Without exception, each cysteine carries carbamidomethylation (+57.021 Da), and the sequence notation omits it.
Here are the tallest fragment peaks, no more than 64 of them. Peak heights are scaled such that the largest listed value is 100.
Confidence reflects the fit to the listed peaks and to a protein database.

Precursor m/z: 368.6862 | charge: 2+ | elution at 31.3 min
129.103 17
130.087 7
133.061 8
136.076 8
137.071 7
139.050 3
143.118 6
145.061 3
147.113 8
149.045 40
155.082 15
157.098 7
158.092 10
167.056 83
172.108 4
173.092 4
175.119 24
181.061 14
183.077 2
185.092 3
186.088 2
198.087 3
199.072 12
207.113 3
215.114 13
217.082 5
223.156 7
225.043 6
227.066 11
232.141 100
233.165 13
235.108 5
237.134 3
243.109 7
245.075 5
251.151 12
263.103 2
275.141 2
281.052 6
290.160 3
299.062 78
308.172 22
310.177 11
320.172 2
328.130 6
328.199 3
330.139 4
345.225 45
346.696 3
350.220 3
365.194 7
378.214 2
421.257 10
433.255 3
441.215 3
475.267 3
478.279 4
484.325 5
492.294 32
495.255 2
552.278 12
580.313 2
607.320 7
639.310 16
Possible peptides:
1. PSGGQYK, moderate
Peak annotations:
129.10 → y1-H2O
130.09 → y1-NH3
136.08 → imm Y
147.11 → y1
157.10 → a2
185.09 → b2
310.18 → y2
495.26 → y4
552.28 → y5
639.31 → y6

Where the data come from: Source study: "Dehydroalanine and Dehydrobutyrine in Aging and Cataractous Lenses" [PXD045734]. The sample was sourced from Homo sapiens. Sample details: material: lens fiber cells; extract: urea-insoluble fraction; lens region: cortex. Peptides were produced with trypsin as the protease. Acquisition: HCD on Q Exactive.